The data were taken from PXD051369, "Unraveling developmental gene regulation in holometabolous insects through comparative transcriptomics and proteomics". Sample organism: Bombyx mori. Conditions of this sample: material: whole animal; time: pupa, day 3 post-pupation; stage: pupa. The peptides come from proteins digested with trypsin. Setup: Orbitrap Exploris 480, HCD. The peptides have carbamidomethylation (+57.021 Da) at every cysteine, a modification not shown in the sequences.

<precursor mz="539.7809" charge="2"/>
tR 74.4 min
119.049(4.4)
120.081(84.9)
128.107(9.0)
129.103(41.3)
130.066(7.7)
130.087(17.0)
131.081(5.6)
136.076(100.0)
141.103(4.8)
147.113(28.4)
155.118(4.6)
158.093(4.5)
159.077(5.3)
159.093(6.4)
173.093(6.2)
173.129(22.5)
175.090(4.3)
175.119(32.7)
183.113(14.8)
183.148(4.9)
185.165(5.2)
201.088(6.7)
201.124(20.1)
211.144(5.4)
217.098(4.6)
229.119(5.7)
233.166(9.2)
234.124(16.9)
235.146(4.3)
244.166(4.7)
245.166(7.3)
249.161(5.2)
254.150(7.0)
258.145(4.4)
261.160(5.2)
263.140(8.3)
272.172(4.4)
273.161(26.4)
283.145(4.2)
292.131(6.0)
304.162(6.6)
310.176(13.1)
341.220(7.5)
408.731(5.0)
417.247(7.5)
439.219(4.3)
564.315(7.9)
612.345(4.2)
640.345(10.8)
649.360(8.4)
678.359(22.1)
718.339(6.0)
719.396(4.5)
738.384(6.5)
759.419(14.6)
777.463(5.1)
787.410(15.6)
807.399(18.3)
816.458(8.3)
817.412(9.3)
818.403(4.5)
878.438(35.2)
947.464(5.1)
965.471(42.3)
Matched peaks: 175.12 y1; 304.16 y2; 417.25 y3; 564.32 y4; 678.36 y5; 807.40 y6; 878.44 y7; 965.47 y8; 201.12 b2; 158.09 y1-17; 947.46 y8-18; 183.11 b2-18; 254.15 b3-18; 173.13 a2; 244.17 a3; 120.08 immonium F
Assignment: LSAENFLER
Confidence: secure
Also possible: n/a
Calculated monoisotopic mass: 1077.5455 Da; Mass error: +1.6 ppm; Share of listed intensity explained: 40%; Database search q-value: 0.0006; Taxon: Bombyx mori; Precursor neutral mass: 1077.547 Da